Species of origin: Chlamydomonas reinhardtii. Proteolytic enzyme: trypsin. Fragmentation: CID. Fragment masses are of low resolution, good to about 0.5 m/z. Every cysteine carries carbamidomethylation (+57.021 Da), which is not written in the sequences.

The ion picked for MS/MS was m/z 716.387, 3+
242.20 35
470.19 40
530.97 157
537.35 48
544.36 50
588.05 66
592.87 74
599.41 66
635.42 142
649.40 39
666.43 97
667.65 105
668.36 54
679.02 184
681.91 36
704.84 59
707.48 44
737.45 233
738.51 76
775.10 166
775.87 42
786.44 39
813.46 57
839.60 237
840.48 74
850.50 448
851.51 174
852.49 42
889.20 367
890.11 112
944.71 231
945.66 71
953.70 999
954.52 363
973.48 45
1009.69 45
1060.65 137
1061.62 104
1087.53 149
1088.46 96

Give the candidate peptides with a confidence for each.
LKEVEDVCNPIIAEVYKK
Assignment confidence: 99%
Other contenders: n/a

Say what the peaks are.
y4 = 537.35 | y5 = 666.43 | y6 = 737.45 | y7 = 850.50 | y9 = 1060.65 | y9(2+) = 530.97 | y10(2+) = 588.05 | y13(2+) = 775.10 | y14(2+) = 839.60 | y15(2+) = 889.20 | y16(2+) = 953.70 | y17(3+) = 679.02 | b2 = 242.20 | b4 = 470.19 | b5 = 599.41 | b7 = 813.46 | b8 = 973.48 | b9 = 1087.53 | b9(2+) = 544.36 | b10(2+) = 592.87 | y16-H2O(2+) = 944.71 | y11(2+) or b17(3+) = 667.65 | y6 13C = 738.51 | y7 13C = 851.51 | y9 13C = 1061.62 | b9 13C = 1088.46

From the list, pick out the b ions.
b2, b4, b5, b7, b8, b9 and b10.